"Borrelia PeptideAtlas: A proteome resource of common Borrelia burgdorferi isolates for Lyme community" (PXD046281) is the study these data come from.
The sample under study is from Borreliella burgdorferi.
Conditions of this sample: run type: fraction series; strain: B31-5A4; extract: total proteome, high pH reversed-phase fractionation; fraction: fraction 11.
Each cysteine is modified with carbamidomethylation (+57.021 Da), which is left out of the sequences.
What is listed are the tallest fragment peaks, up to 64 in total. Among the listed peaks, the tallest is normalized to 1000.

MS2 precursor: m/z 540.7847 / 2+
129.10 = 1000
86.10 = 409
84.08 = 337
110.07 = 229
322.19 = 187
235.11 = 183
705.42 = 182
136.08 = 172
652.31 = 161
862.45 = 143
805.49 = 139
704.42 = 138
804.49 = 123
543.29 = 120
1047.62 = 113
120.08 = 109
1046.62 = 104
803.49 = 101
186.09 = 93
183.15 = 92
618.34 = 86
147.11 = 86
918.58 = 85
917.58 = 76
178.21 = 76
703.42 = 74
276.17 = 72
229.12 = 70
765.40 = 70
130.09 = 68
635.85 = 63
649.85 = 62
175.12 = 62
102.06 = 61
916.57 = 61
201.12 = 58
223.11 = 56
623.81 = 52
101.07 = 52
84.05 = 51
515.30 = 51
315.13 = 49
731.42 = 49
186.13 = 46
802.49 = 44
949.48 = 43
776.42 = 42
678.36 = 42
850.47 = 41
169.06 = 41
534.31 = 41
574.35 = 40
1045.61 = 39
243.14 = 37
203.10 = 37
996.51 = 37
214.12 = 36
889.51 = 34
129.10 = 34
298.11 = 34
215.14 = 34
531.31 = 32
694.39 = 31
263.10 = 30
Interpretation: no peptide assigned
Observed mass: 1079.555 Da